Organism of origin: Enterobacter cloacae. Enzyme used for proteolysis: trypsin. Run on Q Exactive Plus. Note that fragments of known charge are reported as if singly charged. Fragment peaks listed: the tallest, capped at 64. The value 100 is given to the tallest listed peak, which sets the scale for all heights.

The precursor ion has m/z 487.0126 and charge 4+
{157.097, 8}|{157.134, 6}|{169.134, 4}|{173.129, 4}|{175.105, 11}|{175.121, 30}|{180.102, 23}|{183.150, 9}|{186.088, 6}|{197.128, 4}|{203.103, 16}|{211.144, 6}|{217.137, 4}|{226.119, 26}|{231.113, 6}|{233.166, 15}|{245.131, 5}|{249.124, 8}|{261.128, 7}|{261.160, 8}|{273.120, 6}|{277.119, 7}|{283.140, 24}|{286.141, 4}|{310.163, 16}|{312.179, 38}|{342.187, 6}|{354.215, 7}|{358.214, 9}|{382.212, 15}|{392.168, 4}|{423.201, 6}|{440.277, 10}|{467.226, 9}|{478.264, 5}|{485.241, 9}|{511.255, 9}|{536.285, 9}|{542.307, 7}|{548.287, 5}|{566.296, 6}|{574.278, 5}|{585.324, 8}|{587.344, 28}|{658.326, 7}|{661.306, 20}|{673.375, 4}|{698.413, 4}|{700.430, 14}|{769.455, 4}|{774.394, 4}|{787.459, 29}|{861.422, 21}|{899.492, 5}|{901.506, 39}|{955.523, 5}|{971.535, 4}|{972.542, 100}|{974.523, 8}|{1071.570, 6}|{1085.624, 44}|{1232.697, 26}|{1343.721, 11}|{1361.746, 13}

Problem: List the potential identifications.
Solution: TTPQGVEFLANSLFKHR [0.99]

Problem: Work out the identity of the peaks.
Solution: 175.121 y1, 312.179 y2, 440.277 y3, 587.344 y4, 700.430 y5, 787.459 y6, 901.506 y7, 972.542 y8, 1085.624 y9, 1232.697 y10, 1361.746 y11, 203.103 b2, 485.241 b5, 769.455 y6-H2O, 955.523 y8-NH3, 478.264 y8-NH3²⁺, 1343.721 y11-H2O, 467.226 b5-H2O, 566.296 b6-H2O, 175.105 a2, 157.097 int(GV), 186.088 int(QG), 226.119 int(PQ), 233.166 int(FL-CO), 249.124 int(EF-CO), 261.160 int(FL), 273.120 int(ANS), 277.119 int(EF), 283.140 int(PQG), 286.141 int(GVE), 382.212 int(PQGV), 511.255 int(PQGVE), 658.326 int(PQGVEF)